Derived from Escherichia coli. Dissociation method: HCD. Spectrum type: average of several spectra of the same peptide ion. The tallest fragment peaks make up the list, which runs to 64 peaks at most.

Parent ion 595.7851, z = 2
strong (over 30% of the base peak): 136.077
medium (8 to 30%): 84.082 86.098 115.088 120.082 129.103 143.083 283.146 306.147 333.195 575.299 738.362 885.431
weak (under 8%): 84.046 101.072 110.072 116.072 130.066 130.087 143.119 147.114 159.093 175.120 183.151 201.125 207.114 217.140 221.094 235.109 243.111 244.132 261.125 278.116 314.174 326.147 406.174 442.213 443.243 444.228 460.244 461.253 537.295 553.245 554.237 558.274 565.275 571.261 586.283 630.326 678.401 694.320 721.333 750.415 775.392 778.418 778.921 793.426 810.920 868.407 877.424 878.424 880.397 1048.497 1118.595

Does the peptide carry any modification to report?
No reportable modification.

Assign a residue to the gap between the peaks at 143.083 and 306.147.
The match is tyrosine (Y): gap 163.064, residue mass 163.063.

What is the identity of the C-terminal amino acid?
Lysine, i.e. K.

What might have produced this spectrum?
AAYFYNQWK (confidence 0.99)

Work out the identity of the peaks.
- imm Q-NH3, 84.05
- imm K-NH3, 84.08
- imm Q, 101.07
- a2, 115.09
- imm F, 120.08
- y1-H2O, 129.10
- y1-NH3, 130.09
- imm Y, 136.08
- b2, 143.08
- y1, 147.11
- imm W, 159.09
- internal AY-CO, 207.11
- internal AY, 235.11
- internal NQ, 243.11
- internal YN, 278.12
- b3, 306.15
- y2, 333.20
- internal YNQ, 406.17
- y3-H2O, 443.24
- y3-NH3, 444.23
- y3, 461.25
- internal FYNQ, 553.25
- y4-NH3, 558.27
- y4, 575.30
- y5-NH3, 721.33
- y5, 738.36
- y6-NH3, 868.41
- y6, 885.43
- y7, 1048.50

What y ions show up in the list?
y1, y2, y3, y4, y5, y6 and y7.

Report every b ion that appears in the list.
b2 and b3.

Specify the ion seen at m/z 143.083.
m/z 143.083 corresponds to b2, i.e. the first 2 residues (AA), charge 1+.